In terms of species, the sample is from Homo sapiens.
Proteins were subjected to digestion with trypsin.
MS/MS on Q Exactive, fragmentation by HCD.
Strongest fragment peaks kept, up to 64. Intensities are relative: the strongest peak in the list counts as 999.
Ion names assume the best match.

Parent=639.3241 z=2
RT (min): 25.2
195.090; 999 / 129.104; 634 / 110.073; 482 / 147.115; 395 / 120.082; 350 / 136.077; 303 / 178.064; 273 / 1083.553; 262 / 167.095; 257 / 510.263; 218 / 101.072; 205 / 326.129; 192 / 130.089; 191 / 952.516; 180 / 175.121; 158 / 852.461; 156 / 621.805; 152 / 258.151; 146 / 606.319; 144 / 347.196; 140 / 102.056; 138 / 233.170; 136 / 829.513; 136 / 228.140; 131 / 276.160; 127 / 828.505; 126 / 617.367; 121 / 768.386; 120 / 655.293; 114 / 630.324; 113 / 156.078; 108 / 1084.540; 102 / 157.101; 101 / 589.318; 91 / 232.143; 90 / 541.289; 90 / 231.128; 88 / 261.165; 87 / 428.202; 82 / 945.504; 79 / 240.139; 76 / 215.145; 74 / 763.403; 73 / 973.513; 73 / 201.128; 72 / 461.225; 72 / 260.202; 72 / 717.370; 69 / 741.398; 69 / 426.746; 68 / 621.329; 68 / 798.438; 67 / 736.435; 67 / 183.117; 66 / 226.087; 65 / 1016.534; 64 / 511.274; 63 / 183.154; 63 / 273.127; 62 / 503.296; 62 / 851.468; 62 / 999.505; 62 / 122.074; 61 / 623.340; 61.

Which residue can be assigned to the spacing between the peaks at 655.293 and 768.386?
The step is 113.093; leucine or isoleucine (L/I) has residue mass 113.084 and matches it.

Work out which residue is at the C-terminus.
Lysine (K)

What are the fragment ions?
102.056 = imm. E, 110.073 = imm. H, 129.104 = y1-H2O, 130.089 = y1-NH3, 136.077 = imm. Y, 147.115 = y1, 167.095 = a2, 195.090 = b2, 258.151 = y2-H2O, 276.160 = y2, 326.129 = b3, 347.196 = y3, 510.263 = y4, 606.319 = y5-NH3, 623.340 = y5, 630.324 = precursor-H2O++, 655.293 = b6, 736.435 = y6, 768.386 = b7, 851.468 = y7, 952.516 = y8, 1083.553 = y9

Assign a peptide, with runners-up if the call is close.
GHMTDLIYAEK
Estimated probability: 99%

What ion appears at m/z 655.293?
m/z: 655.293 | Ion: b6 | Description: the first 6 residues (GHMTDL), charge 1+